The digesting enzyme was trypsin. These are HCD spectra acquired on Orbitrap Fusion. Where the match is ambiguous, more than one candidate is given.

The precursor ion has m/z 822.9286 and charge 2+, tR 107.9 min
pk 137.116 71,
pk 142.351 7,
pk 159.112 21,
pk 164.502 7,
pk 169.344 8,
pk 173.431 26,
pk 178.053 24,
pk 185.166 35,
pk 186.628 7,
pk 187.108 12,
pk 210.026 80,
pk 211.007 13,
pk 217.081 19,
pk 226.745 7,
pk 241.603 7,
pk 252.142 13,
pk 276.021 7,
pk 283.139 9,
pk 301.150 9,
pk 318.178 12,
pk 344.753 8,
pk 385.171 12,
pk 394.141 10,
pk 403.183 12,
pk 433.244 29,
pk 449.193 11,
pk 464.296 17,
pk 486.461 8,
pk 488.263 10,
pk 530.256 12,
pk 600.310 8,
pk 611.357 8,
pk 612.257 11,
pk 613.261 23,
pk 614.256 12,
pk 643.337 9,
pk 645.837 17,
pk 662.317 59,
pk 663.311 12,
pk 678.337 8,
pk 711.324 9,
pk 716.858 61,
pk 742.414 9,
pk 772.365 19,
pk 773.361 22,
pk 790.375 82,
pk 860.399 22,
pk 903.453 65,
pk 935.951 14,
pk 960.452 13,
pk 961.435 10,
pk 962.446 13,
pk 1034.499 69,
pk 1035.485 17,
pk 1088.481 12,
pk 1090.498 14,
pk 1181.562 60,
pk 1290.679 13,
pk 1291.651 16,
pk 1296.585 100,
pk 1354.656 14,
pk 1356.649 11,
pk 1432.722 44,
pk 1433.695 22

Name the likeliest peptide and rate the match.
#1 VIK[Label:13C(6)15N(2)]DFMIQGGDFTR[Label:13C(6)15N(4)] 99%

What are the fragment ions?
- 433.244: y3+
- 662.317: y6+
- 790.375: y7+
- 903.453: y8+
- 1034.499: y9+
- 1181.562: y10+
- 1296.585: y11+
- 1432.722: y12+
- 716.858: y12++
- 464.296: b4+
- 611.357: b5+
- 742.414: b6+
- 530.256: y4-H2O+
- 772.365: y7-H2O+
- 185.166: a2+
- 252.142: internal-K[Label:13C(6)15N(2)]D
- 394.141: internal-DFM

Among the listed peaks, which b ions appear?
b4, b5 and b6.